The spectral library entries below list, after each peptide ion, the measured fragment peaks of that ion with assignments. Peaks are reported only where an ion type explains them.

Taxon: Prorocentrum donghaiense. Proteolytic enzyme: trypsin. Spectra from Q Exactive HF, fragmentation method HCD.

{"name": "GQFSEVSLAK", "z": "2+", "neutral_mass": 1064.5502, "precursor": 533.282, "mz": [880.466, 733.404, 517.333, 418.265, 331.232, 218.149, 201.121, 186.087, 169.061, 147.112, 129.103, 120.081], "intensity": [30, 30, 8, 27, 7, 21, 6, 100, 63, 27, 17, 57], "ion": ["y8", "y7", "y5", "y4", "y3", "y2", "y2-NH3", "b2", "b2-NH3", "y1", "y1-H2O", "imm. F"]}
Probability: 0.99

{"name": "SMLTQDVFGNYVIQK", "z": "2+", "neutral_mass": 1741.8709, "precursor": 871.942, "mz": [1182.619, 1067.591, 968.521, 821.451, 650.383, 487.321, 458.222, 433.211, 415.199, 388.254, 345.139, 343.160, 332.162, 275.170, 258.143, 257.162, 245.131, 244.093, 242.150, 230.113, 219.079, 217.135, 215.139, 213.160, 212.102, 197.128, 191.085, 187.143, 185.164, 147.113, 136.076, 130.086, 129.102, 120.081, 104.053, 101.071], "intensity": [26, 14, 55, 36, 12, 16, 11, 14, 12, 40, 32, 9, 28, 29, 37, 18, 12, 17, 24, 28, 100, 14, 38, 23, 17, 24, 55, 21, 22, 49, 56, 26, 63, 74, 16, 25], "ion": ["y10", "y9", "y8", "y7", "y5", "y4", "int LTQD", "b4", "b4-H2O", "y3", "int TQD", "int QDV", "b3", "y2", "y2-NH3", "y2-H2O", "int ML", "int QD", "int IQ", "int TQ", "b2", "int ML-CO", "int LT", "int VI", "int TQ-H2O", "int LT-H2O", "a2", "int LT-CO", "int VI-CO", "y1", "imm. Y", "y1-NH3", "y1-H2O", "imm. F", "imm. M", "imm. Q"]}
Probability: 0.99

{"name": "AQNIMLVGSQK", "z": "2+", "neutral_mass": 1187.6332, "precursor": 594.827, "mz": [989.531, 762.410, 518.294, 419.225, 359.171, 314.145, 200.103, 183.076, 147.113, 130.086, 129.102, 104.053, 101.071], "intensity": [7, 27, 9, 14, 6, 13, 28, 14, 31, 17, 100, 18, 7], "ion": ["y9", "y7", "y5", "y4", "int NIM", "b3", "b2", "b2-NH3", "y1", "y1-NH3", "y1-H2O", "imm. M", "imm. Q"]}
Probability: 0.99

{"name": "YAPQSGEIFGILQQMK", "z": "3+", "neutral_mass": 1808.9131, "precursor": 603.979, "mz": [964.525, 817.458, 760.431, 733.314, 647.354, 612.299, 534.270, 517.244, 516.256, 499.215, 406.215, 389.185, 388.199, 370.209, 313.149, 278.151, 242.149, 235.108, 226.119, 207.112, 205.096, 177.101, 171.114, 147.112, 143.117, 136.075, 130.086, 129.102, 120.081, 101.071], "intensity": [7, 22, 3, 3, 22, 8, 8, 7, 2, 15, 6, 3, 3, 3, 7, 2, 7, 3, 17, 10, 3, 2, 2, 8, 9, 23, 3, 7, 100, 4], "ion": ["y8", "y7", "y6", "b7", "y5", "int PQSGEI", "y4", "y4-NH3", "y4-H2O", "int PQSGE", "y3", "y3-NH3", "y3-H2O", "int LQQ", "int PQS", "y2", "int LQ", "b2", "int PQ", "a2", "int FG", "int FG-CO", "int GI", "y1", "int GI-CO", "imm. Y", "y1-NH3", "y1-H2O", "imm. F", "imm. Q"]}
Probability: 0.99

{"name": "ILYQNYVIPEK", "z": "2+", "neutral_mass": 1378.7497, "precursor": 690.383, "mz": [1153.580, 990.513, 973.485, 862.457, 748.420, 569.234, 505.235, 490.262, 486.289, 406.171, 377.180, 373.207, 355.197, 292.128, 278.113, 276.154, 258.145, 243.108, 227.175, 227.102, 199.180, 199.107, 147.113, 136.075, 130.086, 129.102, 101.071], "intensity": [10, 5, 3, 11, 4, 5, 3, 4, 16, 10, 14, 100, 3, 22, 10, 5, 10, 3, 37, 15, 71, 5, 24, 78, 13, 23, 6], "ion": ["y9", "y8", "y8-NH3", "y7", "y6", "int YQNY", "int QNYV", "int NYVI", "y4", "int YQN", "int NYV", "y3", "y3-H2O", "int YQ", "int NY", "y2", "y2-H2O", "int QN", "b2", "int PE", "a2", "int PE-CO", "y1", "imm. Y", "y1-NH3", "y1-H2O", "imm. Q"]}
Probability: 0.99